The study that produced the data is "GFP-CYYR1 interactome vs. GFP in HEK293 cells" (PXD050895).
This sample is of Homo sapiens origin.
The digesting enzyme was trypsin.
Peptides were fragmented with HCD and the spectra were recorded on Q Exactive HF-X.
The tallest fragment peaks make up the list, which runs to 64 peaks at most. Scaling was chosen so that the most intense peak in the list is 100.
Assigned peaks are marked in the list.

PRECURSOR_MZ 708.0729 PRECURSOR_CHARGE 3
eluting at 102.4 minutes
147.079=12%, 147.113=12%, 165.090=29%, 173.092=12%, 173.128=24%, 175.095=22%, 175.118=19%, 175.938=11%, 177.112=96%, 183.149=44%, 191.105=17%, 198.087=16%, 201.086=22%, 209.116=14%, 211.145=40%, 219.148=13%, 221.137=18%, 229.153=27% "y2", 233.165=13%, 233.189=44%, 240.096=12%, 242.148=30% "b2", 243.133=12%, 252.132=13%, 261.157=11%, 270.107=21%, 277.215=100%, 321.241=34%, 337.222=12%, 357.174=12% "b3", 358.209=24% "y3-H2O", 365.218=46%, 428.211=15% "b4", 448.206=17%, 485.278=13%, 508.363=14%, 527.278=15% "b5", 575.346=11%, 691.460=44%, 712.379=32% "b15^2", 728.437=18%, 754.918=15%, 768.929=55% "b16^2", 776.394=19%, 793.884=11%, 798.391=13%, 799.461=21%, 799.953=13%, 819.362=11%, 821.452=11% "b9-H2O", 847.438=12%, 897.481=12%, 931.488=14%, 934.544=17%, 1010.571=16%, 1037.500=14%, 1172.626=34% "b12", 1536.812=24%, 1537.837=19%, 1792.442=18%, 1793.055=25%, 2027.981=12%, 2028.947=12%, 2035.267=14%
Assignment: LQDAVLGAAHPVPPGLPLFLP, probable, 90%
Error: -0.8 ppm; Explained intensity: 18%; Cleavages seen: 8 of 20; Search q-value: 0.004; Organism: Homo sapiens; Neutral mass: 2121.197 Da; Order not shown by the fragments: L1-Q2, L6-V12, P13-G15, P17-F19, L20-P21